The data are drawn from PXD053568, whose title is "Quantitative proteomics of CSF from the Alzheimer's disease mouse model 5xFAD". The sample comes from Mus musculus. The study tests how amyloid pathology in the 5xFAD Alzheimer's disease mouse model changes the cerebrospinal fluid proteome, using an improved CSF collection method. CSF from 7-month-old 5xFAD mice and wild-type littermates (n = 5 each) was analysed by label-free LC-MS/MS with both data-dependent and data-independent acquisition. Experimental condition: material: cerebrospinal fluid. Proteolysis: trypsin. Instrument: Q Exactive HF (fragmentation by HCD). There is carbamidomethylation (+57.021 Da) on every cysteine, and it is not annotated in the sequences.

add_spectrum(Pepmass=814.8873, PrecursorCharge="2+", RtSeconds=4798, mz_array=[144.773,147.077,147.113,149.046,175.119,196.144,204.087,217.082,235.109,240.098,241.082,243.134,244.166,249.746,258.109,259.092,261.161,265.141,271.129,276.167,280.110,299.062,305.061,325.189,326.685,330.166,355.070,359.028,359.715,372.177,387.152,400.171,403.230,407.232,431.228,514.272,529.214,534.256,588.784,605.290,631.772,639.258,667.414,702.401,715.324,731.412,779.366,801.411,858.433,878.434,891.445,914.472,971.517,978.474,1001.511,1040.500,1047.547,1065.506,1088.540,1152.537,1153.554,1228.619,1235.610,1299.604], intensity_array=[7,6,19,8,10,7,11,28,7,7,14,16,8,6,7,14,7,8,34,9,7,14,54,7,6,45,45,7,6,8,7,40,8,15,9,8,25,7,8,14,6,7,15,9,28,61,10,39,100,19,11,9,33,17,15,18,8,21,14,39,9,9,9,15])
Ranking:
  TDLFSSSCPGGIM(+15.99)LK	very strong
Modifications: oxidation on M13
Calculated monoisotopic mass: 1627.7586 Da
Error: +0.9 ppm
Intensity explained: 31%
Protein: Apolipoprotein M (Apom, Q9Z1R3)
Residues: 123-137
Species: Mus musculus
Residues the ladder does not order: T1-D2, P9-I12, M13-L14
Labelled peaks:
147.113: y1
217.082: b2
325.189: PGGI internal
330.166: b3
407.232: y3
667.414: y7-CH4SO
731.412: y7
891.445: y8
914.472: y9-CH4SO
978.474: y9
1001.511: y10-CH4SO
1065.506: y10
1088.540: y11-CH4SO
1152.537: y11
1235.610: y12-CH4SO
1299.604: y12